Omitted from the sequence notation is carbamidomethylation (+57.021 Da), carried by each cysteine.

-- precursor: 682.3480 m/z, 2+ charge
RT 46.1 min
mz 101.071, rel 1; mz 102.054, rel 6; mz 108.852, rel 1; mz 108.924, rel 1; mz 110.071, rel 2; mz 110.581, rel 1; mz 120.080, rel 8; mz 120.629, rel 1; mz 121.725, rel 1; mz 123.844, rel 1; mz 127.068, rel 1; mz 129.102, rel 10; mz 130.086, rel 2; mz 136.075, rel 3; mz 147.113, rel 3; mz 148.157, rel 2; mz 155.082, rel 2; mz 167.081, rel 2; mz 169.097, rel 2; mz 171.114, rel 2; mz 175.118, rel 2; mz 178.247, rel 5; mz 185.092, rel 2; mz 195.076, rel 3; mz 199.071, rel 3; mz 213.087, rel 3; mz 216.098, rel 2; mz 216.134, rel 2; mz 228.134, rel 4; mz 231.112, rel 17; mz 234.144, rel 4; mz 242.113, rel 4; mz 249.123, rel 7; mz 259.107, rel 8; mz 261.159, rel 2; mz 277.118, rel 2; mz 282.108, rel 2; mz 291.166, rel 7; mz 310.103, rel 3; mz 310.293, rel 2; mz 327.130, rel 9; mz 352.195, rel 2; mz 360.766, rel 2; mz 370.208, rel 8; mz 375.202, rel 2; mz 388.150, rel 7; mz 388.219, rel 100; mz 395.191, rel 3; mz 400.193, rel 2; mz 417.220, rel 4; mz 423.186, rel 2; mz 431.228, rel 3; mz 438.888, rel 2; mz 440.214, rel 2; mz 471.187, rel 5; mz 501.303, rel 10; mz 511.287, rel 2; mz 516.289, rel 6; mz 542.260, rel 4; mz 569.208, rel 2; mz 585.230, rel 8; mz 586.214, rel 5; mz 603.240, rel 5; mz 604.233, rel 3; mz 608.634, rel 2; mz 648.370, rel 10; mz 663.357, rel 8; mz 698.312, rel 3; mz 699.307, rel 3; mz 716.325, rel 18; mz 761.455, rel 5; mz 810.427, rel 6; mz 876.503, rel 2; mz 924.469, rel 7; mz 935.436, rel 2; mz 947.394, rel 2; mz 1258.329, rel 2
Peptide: [Glu->pyro-Glu]-EFETNLFIPGSK, fair, 70%; anything else, speculative, 30%
Interpreted peaks: 147.113 = y1 +K, 234.144 = y2 +S, 291.166 = y3 +G, 388.219 = y4 +P, 501.303 = y5 +I, 648.370 = y6 +F, 761.455 = y7 +L, 259.107 = b2 +[Glu->pyro-Glu]-EF, 388.150 = b3 +E, 603.240 = b5 +TN, 716.325 = b6 +L, 129.102 = y1-H2O, 130.086 = y1-NH3, 216.134 = y2-H2O, 370.208 = y4-H2O, 471.187 = b4-H2O, 585.230 = b5-H2O, 586.214 = b5-NH3, 698.312 = b6-H2O, 231.112 = a2, 155.082 = int. PG, 216.098 = int. TN, 228.134 = int. NL, 242.113 = int. PGS, 249.123 = int. FE-CO, 261.159 = int. LF, 277.118 = int. FE, 375.202 = int. NLF, 102.054 = imm E, 120.080 = imm F

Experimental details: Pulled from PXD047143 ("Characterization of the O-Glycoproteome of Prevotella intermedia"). Origin (species): Prevotella intermedia ATCC 25611 = DSM 20706. Experimental condition: strain: ATCC 25611. Proteins were proteolysed with trypsin. What were the spectra measured on? Orbitrap Fusion Lumos.